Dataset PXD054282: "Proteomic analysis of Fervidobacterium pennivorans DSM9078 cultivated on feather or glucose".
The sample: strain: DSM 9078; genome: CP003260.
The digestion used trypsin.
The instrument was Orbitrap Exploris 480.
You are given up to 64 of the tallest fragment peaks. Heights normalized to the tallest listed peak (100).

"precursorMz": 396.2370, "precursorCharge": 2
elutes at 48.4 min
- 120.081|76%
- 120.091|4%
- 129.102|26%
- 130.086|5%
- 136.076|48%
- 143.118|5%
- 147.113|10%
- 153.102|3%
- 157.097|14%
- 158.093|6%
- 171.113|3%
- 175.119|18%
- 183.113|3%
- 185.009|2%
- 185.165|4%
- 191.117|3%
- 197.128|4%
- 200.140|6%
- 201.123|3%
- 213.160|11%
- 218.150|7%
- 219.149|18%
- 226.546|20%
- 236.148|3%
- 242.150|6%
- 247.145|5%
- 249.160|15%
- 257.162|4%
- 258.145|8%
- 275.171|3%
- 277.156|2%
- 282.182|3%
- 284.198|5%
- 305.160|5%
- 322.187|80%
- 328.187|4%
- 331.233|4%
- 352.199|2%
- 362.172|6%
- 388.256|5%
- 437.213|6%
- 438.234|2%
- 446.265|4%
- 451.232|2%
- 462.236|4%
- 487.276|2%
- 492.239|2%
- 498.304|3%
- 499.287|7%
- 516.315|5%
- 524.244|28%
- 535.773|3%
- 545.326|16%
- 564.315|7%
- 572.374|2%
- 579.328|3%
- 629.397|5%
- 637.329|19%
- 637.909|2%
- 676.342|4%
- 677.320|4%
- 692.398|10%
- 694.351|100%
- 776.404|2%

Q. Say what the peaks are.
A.
  120.08 immonium F
  129.10 y1-18
  130.09 y1-17
  147.11 y1
  200.14 y2-18
  201.12 y2-17
  218.15 y2
  219.15 a2
  247.15 b2
  328.19 internal VDL
  331.23 y3
  362.17 internal FVD
  446.27 y4
  545.33 y5
  692.40 y6

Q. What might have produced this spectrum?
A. VFVDLAK
ID confidence: very high
Likely co-fragmented peptide: VGLSDFR/2 at m/z 397.21, with b2 157.10, y1 175.12, y2 322.19, y3 437.21, y4 524.24, y5 637.33, y6 694.35